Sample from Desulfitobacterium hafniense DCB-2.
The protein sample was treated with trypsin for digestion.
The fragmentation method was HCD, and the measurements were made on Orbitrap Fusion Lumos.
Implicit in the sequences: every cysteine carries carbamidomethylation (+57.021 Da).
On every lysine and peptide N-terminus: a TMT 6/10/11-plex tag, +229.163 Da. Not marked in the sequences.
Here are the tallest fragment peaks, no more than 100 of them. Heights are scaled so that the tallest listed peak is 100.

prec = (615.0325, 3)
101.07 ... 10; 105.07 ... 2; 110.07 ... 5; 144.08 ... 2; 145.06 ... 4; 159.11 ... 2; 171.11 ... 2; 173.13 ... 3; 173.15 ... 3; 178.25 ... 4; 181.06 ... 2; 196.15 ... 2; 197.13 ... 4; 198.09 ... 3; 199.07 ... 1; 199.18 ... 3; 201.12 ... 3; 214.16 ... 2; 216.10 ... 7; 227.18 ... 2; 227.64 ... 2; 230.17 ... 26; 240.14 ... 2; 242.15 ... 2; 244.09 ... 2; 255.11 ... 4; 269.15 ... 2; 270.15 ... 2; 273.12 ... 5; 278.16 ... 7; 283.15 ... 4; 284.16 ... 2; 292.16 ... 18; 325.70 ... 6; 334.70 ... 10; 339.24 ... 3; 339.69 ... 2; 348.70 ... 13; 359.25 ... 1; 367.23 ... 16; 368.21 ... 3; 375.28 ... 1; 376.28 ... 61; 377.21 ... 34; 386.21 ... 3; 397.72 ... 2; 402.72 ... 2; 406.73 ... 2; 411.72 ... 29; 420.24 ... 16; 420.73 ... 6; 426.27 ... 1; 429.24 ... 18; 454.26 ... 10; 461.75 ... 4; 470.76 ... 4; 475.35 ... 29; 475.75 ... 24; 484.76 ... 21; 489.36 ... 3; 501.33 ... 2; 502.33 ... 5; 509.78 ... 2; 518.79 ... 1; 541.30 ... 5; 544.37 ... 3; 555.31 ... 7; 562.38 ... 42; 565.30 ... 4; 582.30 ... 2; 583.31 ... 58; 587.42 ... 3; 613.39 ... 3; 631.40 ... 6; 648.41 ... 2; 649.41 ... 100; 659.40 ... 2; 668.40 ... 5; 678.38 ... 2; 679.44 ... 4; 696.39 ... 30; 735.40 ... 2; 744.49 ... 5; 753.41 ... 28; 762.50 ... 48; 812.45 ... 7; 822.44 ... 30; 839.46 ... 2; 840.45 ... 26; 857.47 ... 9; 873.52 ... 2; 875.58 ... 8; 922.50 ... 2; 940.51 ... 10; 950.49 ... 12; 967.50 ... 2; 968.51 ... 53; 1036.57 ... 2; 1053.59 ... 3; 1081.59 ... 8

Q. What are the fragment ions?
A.
ion	m/z
y1	376.28
y2	475.35
y3	562.38
y4	649.41
y5	762.50
y6	875.58
y7²⁺	502.33
b1	367.23
b2	454.26
b2²⁺	227.64
b3	583.31
b3²⁺	292.16
b4	696.39
b4²⁺	348.70
b5	753.41
b5²⁺	377.21
b6	840.45
b6²⁺	420.73
b7	968.51
b7²⁺	484.76
b8	1081.59
b8²⁺	541.30
y1-NH3	359.25
y3-H2O	544.37
y4-H2O	631.40
y5-H2O	744.49
b3-H2O	565.30
b3-H2O²⁺	283.15
b4-H2O	678.38
b4-H2O²⁺	339.69
b5-H2O	735.40
b5-H2O²⁺	368.21
b6-H2O	822.44
b6-H2O²⁺	411.72
b7-H2O	950.49
b7-H2O²⁺	475.75
a1	339.24
a2	426.27
a3	555.31
a4	668.40
a6	812.45
a7	940.51
a8	1053.59
internal GS	145.06
internal IG	171.11
internal LS-CO	173.13
internal SQ-H2O	198.09
internal IL-CO	199.18
internal LS	201.12
internal QI-CO	214.16
internal SQ	216.10
internal IL	227.18
internal QI	242.15
internal GSQ-H2O	255.11
internal GSQ	273.12
internal IGSQ	386.21
Imm-Q	101.07
Imm-H	110.07
cleaved tag	230.17

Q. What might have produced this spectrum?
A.
- HSEIGSQILSSVK [very strong, 99%]

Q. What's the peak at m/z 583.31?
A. The peak at m/z 583.31 is assigned to b3, which represents the first 3 residues (HSE), charge 1+.